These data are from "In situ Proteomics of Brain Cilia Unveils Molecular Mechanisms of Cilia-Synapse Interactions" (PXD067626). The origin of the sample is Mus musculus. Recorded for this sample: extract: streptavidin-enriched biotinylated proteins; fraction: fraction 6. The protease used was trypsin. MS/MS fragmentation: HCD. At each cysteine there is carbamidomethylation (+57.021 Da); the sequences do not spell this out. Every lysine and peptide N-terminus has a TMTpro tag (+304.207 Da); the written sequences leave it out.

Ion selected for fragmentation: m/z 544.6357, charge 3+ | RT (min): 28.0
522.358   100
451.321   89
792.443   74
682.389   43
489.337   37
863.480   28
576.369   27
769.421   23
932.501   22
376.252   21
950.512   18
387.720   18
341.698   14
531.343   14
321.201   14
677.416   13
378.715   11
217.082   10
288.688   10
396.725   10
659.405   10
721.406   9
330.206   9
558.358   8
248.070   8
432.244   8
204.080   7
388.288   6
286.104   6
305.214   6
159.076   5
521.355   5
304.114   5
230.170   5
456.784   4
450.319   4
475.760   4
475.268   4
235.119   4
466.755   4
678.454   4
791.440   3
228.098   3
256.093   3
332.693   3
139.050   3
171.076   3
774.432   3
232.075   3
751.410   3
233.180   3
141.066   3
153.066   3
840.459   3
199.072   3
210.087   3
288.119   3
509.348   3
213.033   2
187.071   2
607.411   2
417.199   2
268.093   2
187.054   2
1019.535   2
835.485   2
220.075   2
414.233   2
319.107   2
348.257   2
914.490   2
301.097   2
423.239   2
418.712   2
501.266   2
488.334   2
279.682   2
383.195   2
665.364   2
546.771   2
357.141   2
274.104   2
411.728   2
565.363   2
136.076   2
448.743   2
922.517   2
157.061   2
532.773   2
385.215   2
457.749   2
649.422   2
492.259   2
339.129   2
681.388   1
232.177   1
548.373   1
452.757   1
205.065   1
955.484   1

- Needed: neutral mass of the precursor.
  Result 1630.885 Da; calc: (m/z − 1.00728) × 3.

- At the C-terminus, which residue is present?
  Lysine (K)

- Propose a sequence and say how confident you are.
  ALSTDASCAK, probability 0.99

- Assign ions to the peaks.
  - 141.07: int. AS-H2O
- 159.08: int. AS
- 187.07: int. DA
- 199.07: int. TD-H2O
- 204.08: int. CA-CO
- 217.08: int. TD
- 220.08: int. SC-CO
- 232.08: int. CA
- 248.07: int. SC
- 256.09: int. DAS-H2O
- 274.10: int. DAS
- 286.10: int. STD-H2O
- 288.12: int. TDA
- 301.10: int. ASC-H2O
- 304.11: int. STD
- 305.21: tag ion
- 319.11: int. ASC
- 341.70: y3^2+
- 348.26: a1
- 376.25: b1
- 385.22: y4^2+
- 411.73: y5-H2O^2+
- 417.20: int. LSTD
- 451.32: y1
- 489.34: b2
- 522.36: y2
- 548.37: a3
- 558.36: b3-H2O
- 576.37: b3
- 649.42: a4
- 659.41: b4-H2O
- 665.36: y3-NH3
- 677.42: b4
- 682.39: y3
- 751.41: y4-H2O
- 769.42: y4
- 774.43: b5-H2O
- 792.44: b5
- 835.49: a6
- 840.46: y5
- 863.48: b6
- 922.52: a7
- 932.50: b7-H2O
- 950.51: b7
- 955.48: y6

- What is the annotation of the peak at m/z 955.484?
  That peak, m/z 955.484, is y6: the last 6 residues (DASCAK), charge 1+.

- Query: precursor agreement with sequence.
  A theoretical m/z of 544.6355 puts the error at +0.4 ppm.

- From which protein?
  Ephrin type-A receptor 4 (Epha4, Q03137), residues 283 to 292.

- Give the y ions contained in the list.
  y1, y2, y3, y4, y5 and y6.